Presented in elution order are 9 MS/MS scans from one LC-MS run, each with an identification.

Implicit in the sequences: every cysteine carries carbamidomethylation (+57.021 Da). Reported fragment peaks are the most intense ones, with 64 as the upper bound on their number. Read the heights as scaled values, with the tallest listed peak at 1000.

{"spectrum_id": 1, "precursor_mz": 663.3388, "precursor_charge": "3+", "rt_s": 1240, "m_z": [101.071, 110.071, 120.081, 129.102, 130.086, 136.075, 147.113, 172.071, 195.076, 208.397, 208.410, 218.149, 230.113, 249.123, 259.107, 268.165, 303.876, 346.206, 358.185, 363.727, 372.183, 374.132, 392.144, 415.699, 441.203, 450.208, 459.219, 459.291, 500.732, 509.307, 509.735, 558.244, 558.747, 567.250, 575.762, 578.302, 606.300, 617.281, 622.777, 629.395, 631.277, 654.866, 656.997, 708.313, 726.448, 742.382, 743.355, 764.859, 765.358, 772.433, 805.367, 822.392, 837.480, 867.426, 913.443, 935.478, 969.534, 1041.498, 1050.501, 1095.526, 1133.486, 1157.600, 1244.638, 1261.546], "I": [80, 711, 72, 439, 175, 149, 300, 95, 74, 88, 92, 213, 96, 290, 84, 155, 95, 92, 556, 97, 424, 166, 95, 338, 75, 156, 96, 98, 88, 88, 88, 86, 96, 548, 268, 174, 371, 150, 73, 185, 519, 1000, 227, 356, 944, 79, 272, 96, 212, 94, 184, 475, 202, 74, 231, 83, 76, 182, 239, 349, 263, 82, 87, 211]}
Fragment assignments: immonium Q (101.071); immonium H (110.071); immonium F (120.081); y_1-H2O (129.102); y_1-NH3 (130.086); y_1 (147.113); y_2 (218.149); PGL internal (268.165); y_3 (346.206); y_7 2+ (363.727); b_6 2+ (372.183); b_7 2+ (415.699); b_8-H2O 2+ (450.208); b_8 2+ (459.219); y_4 (459.291); b_9-H2O 2+ (500.732); PGLLQ internal (509.307); b_9 2+ (509.735); b_10-H2O 2+ (558.244); b_10-NH3 2+ (558.747); b_10 2+ (567.250); a_5 (578.302); b_5 (606.300); b_11-NH3 2+ (622.777); y_6 (629.395); b_11 2+ (631.277); p-H2O 3+ (656.997); b_13 2+ (708.313); y_7 (726.448); b_6 (743.355); b_14 2+ (764.859); b_14 2+ isotope (765.358); y_8-NH3 (837.480); y_9 (969.534); b_10 (1133.486); y_11 (1157.600); y_12 (1244.638); b_11 (1261.546)
Putative IDs:
1. SRSQFHSSTDQPGLLQAK as its M+1 isotope	very strong, 99%
Share of listed intensity explained: 62%; Protein: Nebulin-related-anchoring protein (NRAP, Q86VF7); Position in protein: 1596-1613; Observed mass: 1986.995 Da (M+1 peak); Residues whose order the peaks leave open: S1-F5

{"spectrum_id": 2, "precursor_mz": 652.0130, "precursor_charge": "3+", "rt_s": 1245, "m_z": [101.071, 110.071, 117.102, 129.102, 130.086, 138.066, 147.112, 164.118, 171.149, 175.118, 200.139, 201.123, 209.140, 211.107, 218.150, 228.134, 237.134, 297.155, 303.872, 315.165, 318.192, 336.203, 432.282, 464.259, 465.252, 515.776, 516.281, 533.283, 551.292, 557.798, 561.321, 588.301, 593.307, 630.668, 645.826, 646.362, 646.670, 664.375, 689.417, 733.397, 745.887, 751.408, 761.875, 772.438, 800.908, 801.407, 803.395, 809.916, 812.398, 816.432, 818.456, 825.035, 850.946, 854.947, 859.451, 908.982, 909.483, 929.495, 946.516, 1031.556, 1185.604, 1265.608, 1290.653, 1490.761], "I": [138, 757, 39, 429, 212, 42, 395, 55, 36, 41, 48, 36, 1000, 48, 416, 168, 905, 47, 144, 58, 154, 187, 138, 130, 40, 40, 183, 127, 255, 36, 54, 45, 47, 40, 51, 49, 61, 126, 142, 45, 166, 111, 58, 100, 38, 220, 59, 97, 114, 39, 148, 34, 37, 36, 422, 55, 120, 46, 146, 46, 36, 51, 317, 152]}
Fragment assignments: immonium Q (101.071); immonium H (110.071); y_1-H2O (129.102); y_1-NH3 (130.086); y_1 (147.112); y_2-H2O (200.139); y_2-NH3 (201.123); a_2 (209.140); y_2 (218.150); VQ internal (228.134); b_2 (237.134); VQS-H2O internal (297.155); VQS internal (315.165); b_3-H2O (318.192); b_3 (336.203); y_4 (432.282); b_4 (464.259); y_8-NH3 2+ (465.252); b_5-H2O (533.283); b_5 (551.292); y_5 (561.321); y_10-H2O 2+ (593.307); y_11 2+ (645.826); b_6-H2O (646.362); b_6 (664.375); y_6 (689.417); b_7-H2O (733.397); y_13 2+ (745.887); b_7 (751.408); b_13 2+ (761.875); y_14-H2O 2+ (800.908); y_14-NH3 2+ (801.407); b_14-H2O 2+ (803.395); y_14 2+ (809.916); b_14 2+ (812.398); y_7 (818.456); y_15-NH3 2+ (850.946); y_15 2+ (859.451); y_16 2+ (908.982); y_8-NH3 (929.495); y_8 (946.516); y_10-H2O (1185.604); b_11 (1265.608); y_11 (1290.653); y_13 (1490.761)
Putative IDs:
1. HVVQSIST(fo)QQEKETIAK	strong, 90%
Mass error: +0.2 ppm; Share of listed intensity explained: 88%; Protein: ATP synthase peripheral stalk subunit b, mitochondrial (ATP5PB, P24539); Position in protein: 222-238; Observed mass: 1953.017 Da; Residues whose order the peaks leave open: T8-Q9

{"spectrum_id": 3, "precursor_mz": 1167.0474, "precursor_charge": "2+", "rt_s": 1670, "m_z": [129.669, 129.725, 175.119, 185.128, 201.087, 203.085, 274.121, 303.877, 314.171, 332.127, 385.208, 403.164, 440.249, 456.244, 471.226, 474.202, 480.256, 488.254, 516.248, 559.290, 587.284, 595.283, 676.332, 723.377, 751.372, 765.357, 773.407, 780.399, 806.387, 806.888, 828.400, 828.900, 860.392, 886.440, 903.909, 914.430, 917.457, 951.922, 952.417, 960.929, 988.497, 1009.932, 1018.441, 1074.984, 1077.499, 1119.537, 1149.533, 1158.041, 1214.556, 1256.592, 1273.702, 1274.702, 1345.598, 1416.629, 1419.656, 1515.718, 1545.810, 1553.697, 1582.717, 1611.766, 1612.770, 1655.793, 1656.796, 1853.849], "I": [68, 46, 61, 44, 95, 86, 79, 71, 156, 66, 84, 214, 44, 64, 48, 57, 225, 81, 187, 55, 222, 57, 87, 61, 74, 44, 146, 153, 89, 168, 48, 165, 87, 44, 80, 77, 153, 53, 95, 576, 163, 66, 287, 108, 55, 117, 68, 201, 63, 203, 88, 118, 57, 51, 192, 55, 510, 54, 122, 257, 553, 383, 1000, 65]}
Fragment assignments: y_1 (175.119); b_2 (185.128); LLN(deam)N internal (456.244); y_4 (480.256); y_5 (595.283); y_6 (723.377); b_7 (751.372); y_7 (780.399); y_14 2+ (860.392); a_8 (886.440); y_15 2+ (903.909); b_8 (914.430); y_8 (917.457); y_16-H2O 2+ (951.922); y_16-NH3 2+ (952.417); y_16 2+ (960.929); y_9 (988.497); y_17-NH3 2+ (1009.932); y_17 2+ (1018.441); y_18 2+ (1074.984); b_9 (1077.499); y_10 (1119.537); p-H2O 2+ (1158.041); b_10 (1214.556); y_11 (1256.592); b_11 (1345.598); b_12 (1416.629); y_12 (1419.656); b_13 (1553.697); y_13 (1582.717); b_16 (1853.849)
Putative IDs:
1. ALLN(deam)NSHYYHMAHGKDFASR	strong, 95%
2. ALLNN(deam)SHYYHMAHGKDFASR	very weak, 5%
Mass error: -0.2 ppm; Share of listed intensity explained: 41%; Protein: Dihydrolipoyl dehydrogenase, mitochondrial (DLD, P09622); Position in protein: 90-109; Observed mass: 2332.080 Da; Residues whose order the peaks leave open: A1-L2, F17-S19

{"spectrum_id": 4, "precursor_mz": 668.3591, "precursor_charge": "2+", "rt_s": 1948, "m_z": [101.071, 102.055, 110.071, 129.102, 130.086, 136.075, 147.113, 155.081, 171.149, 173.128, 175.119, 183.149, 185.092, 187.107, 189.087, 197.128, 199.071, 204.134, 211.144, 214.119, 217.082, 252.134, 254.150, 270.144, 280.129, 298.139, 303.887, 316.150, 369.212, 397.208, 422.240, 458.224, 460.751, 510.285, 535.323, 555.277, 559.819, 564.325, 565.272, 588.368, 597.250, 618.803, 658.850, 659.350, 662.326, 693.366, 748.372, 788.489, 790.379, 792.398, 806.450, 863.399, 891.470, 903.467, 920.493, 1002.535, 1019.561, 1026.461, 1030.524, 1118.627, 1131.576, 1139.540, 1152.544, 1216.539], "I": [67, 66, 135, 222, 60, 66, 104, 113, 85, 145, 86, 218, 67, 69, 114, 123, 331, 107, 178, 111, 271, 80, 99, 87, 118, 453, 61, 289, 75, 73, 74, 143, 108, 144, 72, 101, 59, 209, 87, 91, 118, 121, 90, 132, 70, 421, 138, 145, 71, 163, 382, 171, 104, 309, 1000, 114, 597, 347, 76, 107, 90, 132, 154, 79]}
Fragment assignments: a_1 (102.055); y_1-H2O (129.102); y_1-NH3 (130.086); y_1 (147.113); SV internal (187.107); a_2 (189.087); b_2-H2O (199.071); VN internal (214.119); b_2 (217.082); b_3-H2O (298.139); b_3 (316.150); b_4-H2O (397.208); y_7 2+ (460.751); y_8 2+ (510.285); y_9 2+ (559.819); y_4 (564.325); p-H2O 2+ (658.850); p-H2O 2+ isotope (659.350); y_5 (693.366); y_6 (806.450); y_7-NH3 (903.467); y_7 (920.493); y_8-NH3 (1002.535); y_8 (1019.561); y_9 (1118.627)
Putative IDs:
1. ESVVNLENFRK as its M+1 isotope	very strong, 99%
Share of listed intensity explained: 57%; Protein: Death-associated protein kinase 2 (DAPK2, Q9UIK4); Position in protein: 298-308; Observed mass: 1334.704 Da (M+1 peak); Residues whose order the peaks leave open: E1-S2, N8-R10

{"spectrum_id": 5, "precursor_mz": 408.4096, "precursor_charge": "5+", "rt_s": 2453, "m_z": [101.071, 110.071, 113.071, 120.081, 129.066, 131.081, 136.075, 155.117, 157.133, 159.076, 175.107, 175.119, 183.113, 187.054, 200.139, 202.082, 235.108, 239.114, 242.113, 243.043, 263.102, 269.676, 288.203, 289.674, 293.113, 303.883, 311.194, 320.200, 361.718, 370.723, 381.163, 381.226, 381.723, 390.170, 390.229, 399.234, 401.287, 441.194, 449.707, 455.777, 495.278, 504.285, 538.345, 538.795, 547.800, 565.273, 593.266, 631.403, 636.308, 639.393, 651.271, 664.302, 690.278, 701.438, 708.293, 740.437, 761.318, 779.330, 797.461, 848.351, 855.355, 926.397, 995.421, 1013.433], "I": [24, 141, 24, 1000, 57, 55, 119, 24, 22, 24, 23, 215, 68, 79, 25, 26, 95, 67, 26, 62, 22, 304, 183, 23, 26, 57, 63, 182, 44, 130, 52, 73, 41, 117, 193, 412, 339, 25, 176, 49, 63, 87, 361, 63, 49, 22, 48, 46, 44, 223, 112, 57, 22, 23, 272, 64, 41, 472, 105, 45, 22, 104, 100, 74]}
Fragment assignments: a_2 (101.071); immonium H (110.071); immonium F (120.081); b_2 (129.066); GT-CO internal (131.081); immonium Y (136.075); GT internal (159.076); y_1 (175.119); SN internal (202.082); FS internal (235.108); TH internal (239.114); DF internal (263.102); y_4 2+ (269.676); y_2 (288.203); YE internal (293.113); y_5-H2O 2+ (311.194); y_5 2+ (320.200); y_6-H2O 2+ (361.718); y_6 2+ (370.723); b_7-H2O 2+ (381.163); b_7 2+ (390.170); y_7-H2O 2+ (390.229); y_7 2+ (399.234); y_3 (401.287); y_8 2+ (455.777); y_9-NH3 2+ (504.285); y_4 (538.345); y_10-NH3 2+ (547.800); a_6 (636.308); y_5 (639.393); b_6 (664.302); y_6 (740.437); b_7-H2O (761.318); b_7 (779.330); y_7 (797.461); b_8 (926.397); b_9-H2O (995.421); b_9 (1013.433)
Putative IDs:
1. AGSRYEDFSNLGTTHLLR as its M+1 isotope	very strong, 99%
Share of listed intensity explained: 79%; Protein: Cytochrome b-c1 complex subunit 2, mitochondrial (UQCRC2, P22695); Position in protein: 67-84; Observed mass: 2037.012 Da (M+1 peak); Residues whose order the peaks leave open: A1-G2, S3-E6

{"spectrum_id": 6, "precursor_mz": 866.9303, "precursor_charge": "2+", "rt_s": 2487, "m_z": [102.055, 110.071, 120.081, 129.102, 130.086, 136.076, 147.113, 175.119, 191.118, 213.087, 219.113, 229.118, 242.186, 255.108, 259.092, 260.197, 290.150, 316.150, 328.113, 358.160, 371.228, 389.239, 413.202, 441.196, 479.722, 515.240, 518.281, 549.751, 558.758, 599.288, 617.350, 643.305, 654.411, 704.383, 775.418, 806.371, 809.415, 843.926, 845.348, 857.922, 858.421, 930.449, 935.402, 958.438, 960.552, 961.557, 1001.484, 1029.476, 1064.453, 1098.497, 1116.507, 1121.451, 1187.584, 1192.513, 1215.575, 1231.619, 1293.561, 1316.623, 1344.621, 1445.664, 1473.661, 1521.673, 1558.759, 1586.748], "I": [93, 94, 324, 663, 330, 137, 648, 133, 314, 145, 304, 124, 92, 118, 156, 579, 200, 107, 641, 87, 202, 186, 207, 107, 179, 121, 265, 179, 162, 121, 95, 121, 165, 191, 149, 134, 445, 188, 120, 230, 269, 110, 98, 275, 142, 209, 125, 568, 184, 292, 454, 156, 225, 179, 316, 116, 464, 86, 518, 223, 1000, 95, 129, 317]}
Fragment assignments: immonium E (102.055); y_1-H2O (129.102); y_1-NH3 (130.086); y_1 (147.113); VE internal (229.118); y_2-H2O (242.186); b_2-NH3 (255.108); EE internal (259.092); y_2 (260.197); SVE internal (316.150); VEE internal (358.160); y_3-H2O (371.228); y_3 (389.239); b_8 2+ (479.722); b_9 2+ (515.240); y_4 (518.281); b_10-H2O 2+ (549.751); b_10 2+ (558.758); b_11-H2O 2+ (599.288); y_5 (617.350); y_6 (704.383); y_7 (775.418); y_14 2+ (809.415); b_7 (845.348); p-H2O 2+ (857.922); p-NH3 2+ (858.421); a_8 (930.449); b_8 (958.438); a_9 (1001.484); b_9 (1029.476); b_10-H2O (1098.497); b_10 (1116.507); a_11 (1187.584); b_11 (1215.575); y_11 (1231.619); a_12 (1316.623); b_12 (1344.621); a_13 (1445.664); b_13 (1473.661); a_14 (1558.759); b_14 (1586.748)
Putative IDs:
1. DRMVNS(fo)NLASVEELK	strong, 85%
Mass error: -0.1 ppm; Share of listed intensity explained: 69%; Protein: Pyruvate dehydrogenase E1 component subunit alpha, somatic form, mitochondrial (PDHA1, P08559); Position in protein: 322-336; Observed mass: 1731.846 Da; Residues whose order the peaks leave open: R2-V4, N5-N7

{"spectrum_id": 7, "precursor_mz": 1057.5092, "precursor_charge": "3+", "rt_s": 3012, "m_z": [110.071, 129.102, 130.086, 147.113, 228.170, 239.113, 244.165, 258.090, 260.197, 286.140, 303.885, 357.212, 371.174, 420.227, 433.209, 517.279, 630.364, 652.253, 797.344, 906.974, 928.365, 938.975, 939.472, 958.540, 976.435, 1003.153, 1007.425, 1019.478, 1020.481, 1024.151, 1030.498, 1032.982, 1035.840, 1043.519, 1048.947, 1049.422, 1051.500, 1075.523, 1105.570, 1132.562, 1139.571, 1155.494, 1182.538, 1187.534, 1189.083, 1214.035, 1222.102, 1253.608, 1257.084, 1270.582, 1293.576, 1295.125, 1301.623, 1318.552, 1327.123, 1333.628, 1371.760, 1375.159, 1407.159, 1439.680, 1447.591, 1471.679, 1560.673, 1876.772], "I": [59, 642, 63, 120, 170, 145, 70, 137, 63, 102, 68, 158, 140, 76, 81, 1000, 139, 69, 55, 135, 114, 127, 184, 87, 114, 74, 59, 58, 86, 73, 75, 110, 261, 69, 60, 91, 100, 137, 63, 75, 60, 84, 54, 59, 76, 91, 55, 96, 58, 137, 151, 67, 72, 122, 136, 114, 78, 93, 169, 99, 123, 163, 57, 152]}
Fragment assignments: y_1-H2O (129.102); y_1-NH3 (130.086); y_1 (147.113); b_2 (228.170); PC internal (258.090); y_2 (260.197); b_3 (357.212); LPC internal (371.174); y_3 (420.227); y_4 (517.279); y_5 (630.364); y_15-CH4SO 2+ (906.974); y_15 2+ (938.975); y_15 2+ isotope (939.472); y_8 (958.540); b_16 2+ (976.435); b_8 (1020.481); y_25 3+ (1024.151); b_17 2+ (1032.982); p-CH4SO 3+ (1035.840); y_18-CH4SO 2+ (1043.519); p-NH3 3+ (1051.500); y_18 2+ (1075.523); y_9 (1105.570); y_20 2+ (1189.083); b_20 2+ (1214.035); y_21 2+ (1253.608); b_21 2+ (1270.582); b_11 (1293.576); y_22-CH4SO 2+ (1301.623); b_22 2+ (1327.123); y_22 2+ (1333.628); y_23-CH4SO 2+ (1375.159); y_23 2+ (1407.159); y_24-CH4SO 2+ (1439.680); y_24 2+ (1471.679)
Putative IDs:
1. VKEFCENLSADCRENVIM(ox)SQILPCIK as its M+1 isotope	very strong, 99%
Share of listed intensity explained: 72%; Protein: Serine/threonine-protein phosphatase 2A 65 kDa regulatory subunit A alpha isoform (PPP2R1A, P30153); Position in protein: 306-331; Observed mass: 3169.506 Da (M+1 peak); Residues whose order the peaks leave open: N7-L8, S9-D11, C12-V16, S19-Q20

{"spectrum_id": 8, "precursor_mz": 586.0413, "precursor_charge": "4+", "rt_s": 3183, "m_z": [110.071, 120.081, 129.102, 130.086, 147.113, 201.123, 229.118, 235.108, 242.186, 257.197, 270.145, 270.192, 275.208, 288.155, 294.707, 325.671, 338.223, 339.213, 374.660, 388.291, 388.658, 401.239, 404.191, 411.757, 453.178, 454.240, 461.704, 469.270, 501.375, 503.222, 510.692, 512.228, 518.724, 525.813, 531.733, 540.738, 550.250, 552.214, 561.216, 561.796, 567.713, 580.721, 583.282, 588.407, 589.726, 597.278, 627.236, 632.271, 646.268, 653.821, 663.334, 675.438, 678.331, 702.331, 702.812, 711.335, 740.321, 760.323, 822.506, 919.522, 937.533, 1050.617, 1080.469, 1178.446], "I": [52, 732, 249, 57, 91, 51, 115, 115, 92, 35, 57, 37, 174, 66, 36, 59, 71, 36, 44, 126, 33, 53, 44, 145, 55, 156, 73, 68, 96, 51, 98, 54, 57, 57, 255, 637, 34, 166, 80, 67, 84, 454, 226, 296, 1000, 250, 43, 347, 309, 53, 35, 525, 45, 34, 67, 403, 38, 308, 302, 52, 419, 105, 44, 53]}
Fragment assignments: immonium H (110.071); immonium F (120.081); y_1-H2O (129.102); y_1-NH3 (130.086); y_1 (147.113); SL internal (201.123); LD internal (229.118); FS internal (235.108); LK internal (242.186); y_2-H2O (257.197); SSL-H2O internal (270.145); b_2 (270.192); y_2 (275.208); SSL internal (288.155); y_5 2+ (294.707); y_6 2+ (338.223); b_3-H3PO4 (339.213); y_3 (388.291); b_6 2+ (388.658); SSLL internal (401.239); b_7-H3PO4 2+ (404.191); y_7 2+ (411.757); b_7 2+ (453.178); b_4-H3PO4 (454.240); b_8-H3PO4 2+ (461.704); y_8 2+ (469.270); y_4 (501.375); b_8 2+ (510.692); b_9-H3PO4 2+ (512.228); y_9 2+ (525.813); b_10-H3PO4 2+ (540.738); b_4 (552.214); b_9 2+ (561.216); b_10-H2O 2+ (580.721); y_5 (588.407); b_10 2+ (589.726); b_11-H3PO4 2+ (597.278); b_11 2+ (646.268); b_12-H3PO4 2+ (653.821); y_6 (675.438); b_6-H3PO4 (678.331); b_12 2+ (702.812); b_13-H3PO4 2+ (711.335); b_13 2+ (760.323); y_7 (822.506); y_8-H2O (919.522); y_8 (937.533); y_9 (1050.617); b_10-H3PO4 (1080.469); b_10 (1178.446)
Putative IDs:
1. RIS(ph)DSHEDTGILDFSSLLKK	strong, 95%
Mass error: -0.1 ppm; Share of listed intensity explained: 86%; Protein: Myosin-binding protein C, cardiac-type (MYBPC3, Q14896); Position in protein: 282-301; Observed mass: 2340.136 Da; Residues whose order the peaks leave open: R1-I2, S3-D4, S5-H6

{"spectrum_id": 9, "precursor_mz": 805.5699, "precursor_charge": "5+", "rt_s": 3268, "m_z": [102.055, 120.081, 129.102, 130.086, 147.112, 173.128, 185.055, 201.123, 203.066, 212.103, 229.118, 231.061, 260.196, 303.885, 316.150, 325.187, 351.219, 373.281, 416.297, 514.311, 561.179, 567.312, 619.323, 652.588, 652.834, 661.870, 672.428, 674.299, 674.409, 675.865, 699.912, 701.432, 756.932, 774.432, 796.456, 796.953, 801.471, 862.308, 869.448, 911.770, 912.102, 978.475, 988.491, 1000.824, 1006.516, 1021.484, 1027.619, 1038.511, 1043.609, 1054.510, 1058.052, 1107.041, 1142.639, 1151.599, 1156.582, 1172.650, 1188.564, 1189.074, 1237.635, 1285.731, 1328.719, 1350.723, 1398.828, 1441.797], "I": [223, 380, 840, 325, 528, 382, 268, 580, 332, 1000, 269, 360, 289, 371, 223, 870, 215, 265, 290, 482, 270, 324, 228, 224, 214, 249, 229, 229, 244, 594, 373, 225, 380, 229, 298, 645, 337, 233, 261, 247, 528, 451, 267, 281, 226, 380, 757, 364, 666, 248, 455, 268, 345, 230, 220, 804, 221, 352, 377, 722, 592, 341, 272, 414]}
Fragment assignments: immonium E (102.055); immonium F (120.081); a_2 (203.066); b_2 (231.061); y_6 2+ (351.219); y_3 (416.297); b_5 (561.179); y_6 (701.432); b_8 (862.308); y_23 3+ (911.770); y_23 3+ isotope (912.102); y_25 3+ (978.475); y_18-CH4SO 2+ (1006.516); y_26 3+ (1021.484); y_18 2+ (1038.511); y_27 3+ (1054.510); y_19 2+ (1107.041); y_20 2+ (1188.564); y_20 2+ isotope (1189.074)
Putative IDs:
1. DDSNESDVVESLDEIYHTGTFAQIHEM(ox)QDLGDKLR as its M+1 isotope	strong, 90%
Share of listed intensity explained: 24%; Protein: Lon protease homolog, mitochondrial (LONP1, P36776); Position in protein: 171-205; Observed mass: 4022.813 Da (M+1 peak); Residues whose order the peaks leave open: S3-E5, S6-V8, S11-L12, D13-I15, T18-D29, L30-D32, K33-R35

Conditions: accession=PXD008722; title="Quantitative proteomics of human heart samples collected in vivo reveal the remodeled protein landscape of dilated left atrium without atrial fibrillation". The sample originates from Homo sapiens. Recorded for this sample: material: right atrium biopsy; clinical group: mitral valve regurgitation; fraction: 1. Enzyme used for proteolysis: trypsin. Fragmentation: HCD; instrument: Q Exactive.